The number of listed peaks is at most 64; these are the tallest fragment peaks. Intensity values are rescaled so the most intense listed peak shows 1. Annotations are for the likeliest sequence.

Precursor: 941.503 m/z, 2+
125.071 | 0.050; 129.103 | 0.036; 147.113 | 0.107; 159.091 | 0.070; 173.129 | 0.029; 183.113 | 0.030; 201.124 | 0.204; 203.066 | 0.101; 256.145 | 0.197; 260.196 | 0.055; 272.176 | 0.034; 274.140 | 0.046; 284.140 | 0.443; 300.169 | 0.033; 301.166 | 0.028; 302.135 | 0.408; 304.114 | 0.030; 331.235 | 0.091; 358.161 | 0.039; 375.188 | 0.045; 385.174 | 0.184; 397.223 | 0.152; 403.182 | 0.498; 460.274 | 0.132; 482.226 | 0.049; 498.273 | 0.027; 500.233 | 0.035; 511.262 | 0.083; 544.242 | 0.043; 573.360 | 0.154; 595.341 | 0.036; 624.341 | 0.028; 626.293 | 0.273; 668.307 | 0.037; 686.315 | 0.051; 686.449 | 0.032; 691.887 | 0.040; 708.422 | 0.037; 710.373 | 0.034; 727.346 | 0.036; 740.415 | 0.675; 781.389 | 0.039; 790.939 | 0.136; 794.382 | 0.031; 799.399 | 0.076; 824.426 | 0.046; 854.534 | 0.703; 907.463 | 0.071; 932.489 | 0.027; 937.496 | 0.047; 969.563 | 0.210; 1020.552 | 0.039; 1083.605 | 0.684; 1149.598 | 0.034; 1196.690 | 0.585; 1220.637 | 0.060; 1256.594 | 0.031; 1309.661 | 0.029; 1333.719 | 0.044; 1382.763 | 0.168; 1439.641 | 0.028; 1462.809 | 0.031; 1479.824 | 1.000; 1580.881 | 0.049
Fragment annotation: y1 = 147.113, y2 = 260.196, y3 = 331.235, y4 = 460.274, y5 = 573.360, y6 = 686.449, y8 = 854.534, y9 = 969.563, y10 = 1083.605, y11 = 1196.690, y12 = 1382.763, y12++ = 691.887, y13 = 1479.824, y13++ = 740.415, y14 = 1580.881, y14++ = 790.939, b2 = 203.066, b3 = 302.135, b4 = 403.182, b5 = 500.233, b6 = 686.315, b7 = 799.399, y1-H2O = 129.103, b4-H2O = 385.174, b5-H2O = 482.226, b6-H2O = 668.307, b7-H2O = 781.389, a3 = 274.140, a4 = 375.188, p-H2O++ = 932.489, internal VT-CO = 173.129, internal VT-H2O = 183.113, internal VT = 201.124, internal PW-CO = 256.145, internal WL-CO = 272.176, internal PW = 284.140, internal WL = 300.169, internal PWL = 397.223, internal TPWL = 498.273, internal PWLND = 626.293, imm(W) = 159.091
Rank 1: SDVTPWLNDPAIIEAIK - near certain, 99%
Modified residues: none; Elemental formula: C86H136N20O27; Matched intensity: 89%; Backbone bonds with an ion: 14 of 16; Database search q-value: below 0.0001; Neutral mass: 1880.991 Da

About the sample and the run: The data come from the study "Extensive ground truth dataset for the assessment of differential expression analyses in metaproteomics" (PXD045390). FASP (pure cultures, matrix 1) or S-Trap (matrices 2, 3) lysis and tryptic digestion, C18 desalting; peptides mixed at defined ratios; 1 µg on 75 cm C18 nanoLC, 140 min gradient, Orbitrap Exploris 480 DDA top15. The peptides come from proteins digested with trypsin. Mass spectrometer: Orbitrap Exploris 480. Fragmentation method: HCD.